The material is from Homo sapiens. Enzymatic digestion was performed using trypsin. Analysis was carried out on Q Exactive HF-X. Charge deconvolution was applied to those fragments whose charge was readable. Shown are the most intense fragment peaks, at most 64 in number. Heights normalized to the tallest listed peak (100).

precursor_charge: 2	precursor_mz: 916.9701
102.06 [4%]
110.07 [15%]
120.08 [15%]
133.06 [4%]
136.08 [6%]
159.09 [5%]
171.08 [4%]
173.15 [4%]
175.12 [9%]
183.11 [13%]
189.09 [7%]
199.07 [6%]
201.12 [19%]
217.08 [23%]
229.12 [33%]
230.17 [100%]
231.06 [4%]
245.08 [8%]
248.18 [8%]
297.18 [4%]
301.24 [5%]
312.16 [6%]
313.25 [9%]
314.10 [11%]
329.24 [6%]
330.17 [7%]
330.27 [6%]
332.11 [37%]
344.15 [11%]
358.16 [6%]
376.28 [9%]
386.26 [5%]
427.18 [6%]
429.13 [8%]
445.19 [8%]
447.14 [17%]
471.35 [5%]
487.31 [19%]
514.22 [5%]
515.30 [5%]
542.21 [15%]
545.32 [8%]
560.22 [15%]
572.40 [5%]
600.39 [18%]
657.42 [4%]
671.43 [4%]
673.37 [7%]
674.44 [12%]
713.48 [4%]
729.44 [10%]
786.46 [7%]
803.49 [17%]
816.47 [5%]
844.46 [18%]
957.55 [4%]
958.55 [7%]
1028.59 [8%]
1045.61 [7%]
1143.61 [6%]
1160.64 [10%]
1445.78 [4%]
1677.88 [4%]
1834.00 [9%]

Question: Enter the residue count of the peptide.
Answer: 14 amino acid residues.

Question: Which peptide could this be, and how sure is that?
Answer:
- LDTDDLDEIEK[TMT6plex]IAN	99%

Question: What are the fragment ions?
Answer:
- 230.17: intact tag
- 332.11: internal DTD
- 229.12: b2+
- 201.12: a2+
- 600.39: internal IEK[TMT6plex]
- 803.49: y5+
- 447.14: internal DTDD
- 542.21: b5-H2O+
- 560.22: b5+
- 674.44: y4+
- 314.10: internal DTD-H2O
- 344.15: internal DDL
- 1160.64: y8+
- 729.44: internal EIEK[TMT6plex]
- 1028.59: y7-NH3+
- 445.19: b4+
- 786.46: y5-NH3+
- 330.17: b3+
- 1045.61: y7+
- 1143.61: y8-NH3+
- 312.16: b3-H2O+
- 358.16: internal LDE
- 427.18: b4-H2O+
- 671.43: internal EK[TMT6plex]IA
- 133.06: y1+
- 102.06: imm(E)
- 657.42: y4-NH3+
- 713.48: internal IEK[TMT6plex]I

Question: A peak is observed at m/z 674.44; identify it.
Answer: m/z: 674.44 | Ion: y4+ | Description: the last 4 residues (KIAN), charge 1+

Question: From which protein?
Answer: ATP-dependent RNA helicase DDX19A (DDX19A, Q9NUU7), residues 465 to 478; number of other genes with the same peptide: 1.

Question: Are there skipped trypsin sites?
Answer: Count: 1. Location: after K11.

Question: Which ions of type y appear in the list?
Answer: y1, y4, y5, y7 and y8.